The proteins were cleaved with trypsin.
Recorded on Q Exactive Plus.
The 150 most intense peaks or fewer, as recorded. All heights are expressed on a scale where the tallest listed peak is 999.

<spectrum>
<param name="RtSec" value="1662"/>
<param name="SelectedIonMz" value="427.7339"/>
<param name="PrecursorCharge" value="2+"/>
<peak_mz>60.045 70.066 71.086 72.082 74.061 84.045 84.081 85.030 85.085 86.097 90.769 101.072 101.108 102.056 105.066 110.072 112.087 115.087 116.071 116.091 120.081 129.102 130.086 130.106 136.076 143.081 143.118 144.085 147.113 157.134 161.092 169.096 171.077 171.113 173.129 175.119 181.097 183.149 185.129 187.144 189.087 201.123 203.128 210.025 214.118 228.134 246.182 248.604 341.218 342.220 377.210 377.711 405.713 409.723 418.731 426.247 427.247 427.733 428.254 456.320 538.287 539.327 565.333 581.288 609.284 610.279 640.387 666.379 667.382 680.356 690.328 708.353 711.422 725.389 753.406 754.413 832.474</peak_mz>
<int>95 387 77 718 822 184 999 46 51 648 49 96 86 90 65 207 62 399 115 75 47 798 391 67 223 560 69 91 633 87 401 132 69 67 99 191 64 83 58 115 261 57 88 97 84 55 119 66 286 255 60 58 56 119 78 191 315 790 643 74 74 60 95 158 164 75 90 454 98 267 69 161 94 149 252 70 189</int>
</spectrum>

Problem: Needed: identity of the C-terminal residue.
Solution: Lysine (K).

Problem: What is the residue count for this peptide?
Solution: Peptide length = 8 residues.

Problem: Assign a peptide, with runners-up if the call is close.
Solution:
#1 TSVSFSVK | 95%

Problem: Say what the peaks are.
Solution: K-NH3 immonium 84.08, a1 74.06, y1-H2O 129.10, precursor 2+ 427.73, V immonium 72.08, y1 147.11, y6 666.38, a2 161.09, y1-NH3 130.09, a7 680.36, b2 189.09, y7 753.41, b6 609.28, b7 708.35, a6 581.29, y2 246.18, y6 isotope 667.38, S immonium 60.05, K immonium 101.11, precursor-H2O 2+ 418.73, y7 isotope 754.41, b2-H2O 171.08, y1-H2O isotope 130.11, y7 2+ 377.21, y7 2+ isotope 377.71, K-NH3 immonium isotope 85.09, F immonium 120.08